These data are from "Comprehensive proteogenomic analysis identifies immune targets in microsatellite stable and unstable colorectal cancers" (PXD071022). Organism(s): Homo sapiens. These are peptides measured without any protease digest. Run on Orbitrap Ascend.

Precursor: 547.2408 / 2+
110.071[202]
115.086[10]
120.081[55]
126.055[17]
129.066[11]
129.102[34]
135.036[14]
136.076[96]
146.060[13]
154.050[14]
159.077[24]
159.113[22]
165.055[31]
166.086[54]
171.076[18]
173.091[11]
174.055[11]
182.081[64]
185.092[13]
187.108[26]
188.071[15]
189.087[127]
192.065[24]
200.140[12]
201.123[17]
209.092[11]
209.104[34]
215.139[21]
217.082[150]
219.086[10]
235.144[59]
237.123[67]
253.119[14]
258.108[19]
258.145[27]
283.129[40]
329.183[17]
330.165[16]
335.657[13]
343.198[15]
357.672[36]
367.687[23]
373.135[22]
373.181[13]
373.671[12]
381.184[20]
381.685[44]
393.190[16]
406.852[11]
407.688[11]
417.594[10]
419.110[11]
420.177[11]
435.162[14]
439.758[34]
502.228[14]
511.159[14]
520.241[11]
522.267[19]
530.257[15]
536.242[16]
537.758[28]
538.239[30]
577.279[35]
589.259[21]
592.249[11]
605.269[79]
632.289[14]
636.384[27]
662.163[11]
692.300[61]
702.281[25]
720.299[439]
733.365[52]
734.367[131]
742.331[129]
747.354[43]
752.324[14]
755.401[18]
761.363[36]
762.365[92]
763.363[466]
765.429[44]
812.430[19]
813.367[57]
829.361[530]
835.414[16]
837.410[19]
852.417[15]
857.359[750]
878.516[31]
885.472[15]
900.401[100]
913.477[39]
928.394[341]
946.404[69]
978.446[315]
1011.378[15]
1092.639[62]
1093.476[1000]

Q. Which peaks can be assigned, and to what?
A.
y1: 166.09
y2: 237.12
y4(2+): 253.12
y5: 592.25
y8: 978.45
b2: 217.08
b3: 373.18
b4: 502.23
b5: 589.26
b6: 720.30
b7: 857.36
b8: 928.39
b6-18: 702.28
b7-18(2+): 420.18
a2: 189.09
a6: 692.30
a7: 829.36
a8: 900.40
prec-18(2+): 538.24
prec: 1093.48
immonium H: 110.07
immonium F: 120.08

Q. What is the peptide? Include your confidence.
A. DTRESMHAF (confidence 99%)
Looks chimeric with: IERELNGTY, charge 2, m/z 547.78; its peaks: y1 182.08, y2 283.13, b6 755.40, b7 812.43, y7 852.42, b8 913.48